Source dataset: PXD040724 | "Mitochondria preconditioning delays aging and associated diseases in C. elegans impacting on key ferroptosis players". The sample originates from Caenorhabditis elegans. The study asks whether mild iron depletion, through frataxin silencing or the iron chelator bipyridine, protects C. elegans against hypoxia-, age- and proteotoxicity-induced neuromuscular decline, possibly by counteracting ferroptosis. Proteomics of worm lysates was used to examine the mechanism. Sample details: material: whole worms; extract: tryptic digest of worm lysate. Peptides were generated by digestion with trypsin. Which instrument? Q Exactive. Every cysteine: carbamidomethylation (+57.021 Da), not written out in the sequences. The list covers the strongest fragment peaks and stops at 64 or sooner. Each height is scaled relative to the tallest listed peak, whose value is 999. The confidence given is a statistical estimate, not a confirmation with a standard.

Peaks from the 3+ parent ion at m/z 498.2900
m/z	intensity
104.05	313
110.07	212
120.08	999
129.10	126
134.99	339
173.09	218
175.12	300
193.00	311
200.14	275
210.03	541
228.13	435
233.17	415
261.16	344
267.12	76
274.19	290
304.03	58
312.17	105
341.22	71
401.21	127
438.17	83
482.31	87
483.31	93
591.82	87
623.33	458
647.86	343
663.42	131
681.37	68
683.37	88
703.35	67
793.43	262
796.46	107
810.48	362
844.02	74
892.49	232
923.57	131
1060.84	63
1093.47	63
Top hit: FLINIVGIPHDVR
Posterior probability: 99%
Modifications: none | Elemental formula: C70H113N19O17 | Error: -5.4 ppm | Explained intensity: 53% | Protein's organism: Caenorhabditis elegans | Observed mass: 1491.848 Da | Residues the ladder does not order: F1-L2, I3-I5, G7-I8, P9-D11
Fragment annotation:
- 175.12: y1
- 274.19: y2
- 623.33: y5
- 312.17: y5²⁺
- 793.43: y7
- 892.49: y8
- 261.16: b2
- 233.17: a2
- 200.14: internal-IN-CO
- 228.13: internal-IN
- 341.22: internal-LIN
- 110.07: Imm-H
- 120.08: Imm-F